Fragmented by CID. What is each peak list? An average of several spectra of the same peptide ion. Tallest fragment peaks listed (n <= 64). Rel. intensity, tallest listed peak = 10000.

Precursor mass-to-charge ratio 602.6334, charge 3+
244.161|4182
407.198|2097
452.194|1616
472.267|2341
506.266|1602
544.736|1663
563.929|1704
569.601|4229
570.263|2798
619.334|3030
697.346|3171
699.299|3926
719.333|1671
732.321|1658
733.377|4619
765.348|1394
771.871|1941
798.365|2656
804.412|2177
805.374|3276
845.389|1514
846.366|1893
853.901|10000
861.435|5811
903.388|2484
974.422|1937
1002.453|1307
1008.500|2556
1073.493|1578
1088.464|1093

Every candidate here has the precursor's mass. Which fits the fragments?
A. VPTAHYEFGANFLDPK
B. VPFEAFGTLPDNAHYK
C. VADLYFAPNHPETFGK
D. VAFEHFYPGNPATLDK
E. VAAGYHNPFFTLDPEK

A - VPTAHYEFGANFLDPK. Matching b and y ions: 14 for A, 2 for B, 1 for C, 1 for D and 1 for E.

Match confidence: very strong, 99%
Identified fragments: y2 244.161, internal PTAH 407.198, y4 472.267, b5 506.266, y15+++ 569.601, internal PTAHY 570.263, y5 619.334, internal PTAHYE 699.299, y12++ 719.333, y6 733.377, b7 798.365, y7 804.412, y14++ 805.374, y15-NH3++ 845.389, y15++ 853.901, y8 861.435, b9 1002.453, y9 1008.500, b10 1073.493